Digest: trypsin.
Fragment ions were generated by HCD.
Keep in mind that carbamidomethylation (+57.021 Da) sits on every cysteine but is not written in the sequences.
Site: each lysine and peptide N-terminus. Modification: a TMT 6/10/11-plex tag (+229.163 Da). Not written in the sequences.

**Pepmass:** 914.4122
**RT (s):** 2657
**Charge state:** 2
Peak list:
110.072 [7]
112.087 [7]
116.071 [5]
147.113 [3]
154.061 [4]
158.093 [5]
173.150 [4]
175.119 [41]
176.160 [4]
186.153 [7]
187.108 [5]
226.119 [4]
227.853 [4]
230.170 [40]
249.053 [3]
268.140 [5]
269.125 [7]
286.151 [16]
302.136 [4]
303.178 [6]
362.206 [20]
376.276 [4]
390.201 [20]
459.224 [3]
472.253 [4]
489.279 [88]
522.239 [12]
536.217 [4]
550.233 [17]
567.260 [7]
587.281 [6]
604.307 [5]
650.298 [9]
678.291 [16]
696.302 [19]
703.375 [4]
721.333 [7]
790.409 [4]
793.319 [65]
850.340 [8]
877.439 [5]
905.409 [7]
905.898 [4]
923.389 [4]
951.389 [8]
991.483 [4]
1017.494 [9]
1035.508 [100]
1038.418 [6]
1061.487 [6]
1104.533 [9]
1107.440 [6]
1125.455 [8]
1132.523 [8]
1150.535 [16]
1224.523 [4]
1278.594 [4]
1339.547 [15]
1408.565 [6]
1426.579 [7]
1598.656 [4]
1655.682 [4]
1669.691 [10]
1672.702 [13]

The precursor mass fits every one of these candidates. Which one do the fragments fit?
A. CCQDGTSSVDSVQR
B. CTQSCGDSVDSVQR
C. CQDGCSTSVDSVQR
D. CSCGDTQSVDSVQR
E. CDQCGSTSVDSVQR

It is A, CCQDGTSSVDSVQR. Matches (b and y ions) = 21 for A, 13 for B, 13 for C, 12 for D and 15 for E.

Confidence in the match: firm, 99%
Marked peaks: R-NH3 immonium (112.087) | y1-NH3 (158.093) | y1 (175.119) | int SV (187.108) | cleaved tag (230.170) | y2-NH3 (286.151) | int SVD (302.136) | y2 (303.178) | a1 (362.206) | b1 (390.201) | y4-NH3 (472.253) | y4 (489.279) | a2 (522.239) | b2 (550.233) | y11-NH3²⁺ (567.260) | y5-NH3 (587.281) | y5 (604.307) | a3 (650.298) | b3 (678.291) | y6 (703.375) | y7 (790.409) | b4 (793.319) | b5 (850.340) | y8 (877.439) | parent-H2O²⁺ (905.409) | parent-NH3²⁺ (905.898) | a6 (923.389) | b6 (951.389) | y10-H2O (1017.494) | y10 (1035.508) | b7 (1038.418) | b8-H2O (1107.440) | b8 (1125.455) | y11-H2O (1132.523) | y11 (1150.535) | b9 (1224.523) | y12 (1278.594) | b10 (1339.547) | b11-H2O (1408.565) | b11 (1426.579)